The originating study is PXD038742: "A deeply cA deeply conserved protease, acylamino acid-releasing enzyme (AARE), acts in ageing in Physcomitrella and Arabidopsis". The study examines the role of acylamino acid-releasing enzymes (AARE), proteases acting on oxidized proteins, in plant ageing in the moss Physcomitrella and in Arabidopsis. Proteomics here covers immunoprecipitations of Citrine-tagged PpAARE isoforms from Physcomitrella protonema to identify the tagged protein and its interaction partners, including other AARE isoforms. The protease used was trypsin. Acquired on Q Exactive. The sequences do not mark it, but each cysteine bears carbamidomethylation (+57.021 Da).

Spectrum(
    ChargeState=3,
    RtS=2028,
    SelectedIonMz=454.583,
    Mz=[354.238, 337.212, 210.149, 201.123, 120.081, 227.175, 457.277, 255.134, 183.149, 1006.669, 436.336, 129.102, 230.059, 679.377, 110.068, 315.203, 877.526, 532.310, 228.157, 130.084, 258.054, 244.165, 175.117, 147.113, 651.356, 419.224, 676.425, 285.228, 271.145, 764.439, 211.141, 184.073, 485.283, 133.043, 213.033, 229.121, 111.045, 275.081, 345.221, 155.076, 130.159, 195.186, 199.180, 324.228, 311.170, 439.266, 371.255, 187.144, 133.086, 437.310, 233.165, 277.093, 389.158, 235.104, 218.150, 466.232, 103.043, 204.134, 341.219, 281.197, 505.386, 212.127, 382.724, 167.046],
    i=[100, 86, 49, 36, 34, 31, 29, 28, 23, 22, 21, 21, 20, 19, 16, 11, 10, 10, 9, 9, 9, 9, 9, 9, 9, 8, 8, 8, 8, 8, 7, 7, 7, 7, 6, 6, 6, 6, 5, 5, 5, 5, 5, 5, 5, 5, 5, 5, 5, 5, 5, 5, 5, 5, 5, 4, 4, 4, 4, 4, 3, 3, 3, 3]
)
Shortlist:
1. CNPILIGHPGVGK - very likely
Chemical formula: C60H100N18O16S | Monoisotopic mass: 1360.7285 Da | Bonds covered: 7 of 12 | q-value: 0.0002 | From protein: UVR domain-containing protein (LOC112289828, A0A2K1JQ70) | Observed mass: 1360.727 Da | Residues whose order the peaks leave open: C1-N2, P3-I4, G7-H8, P9-V11
Identified fragments:
147.113  y1
204.134  y2
457.277  y5
651.356  y7
764.439  y8
382.724  y8 2+
877.526  y9
439.266  y9 2+
275.081  b2
129.102  y1-H2O
130.084  y1-NH3
258.054  b2-NH3
133.043  a1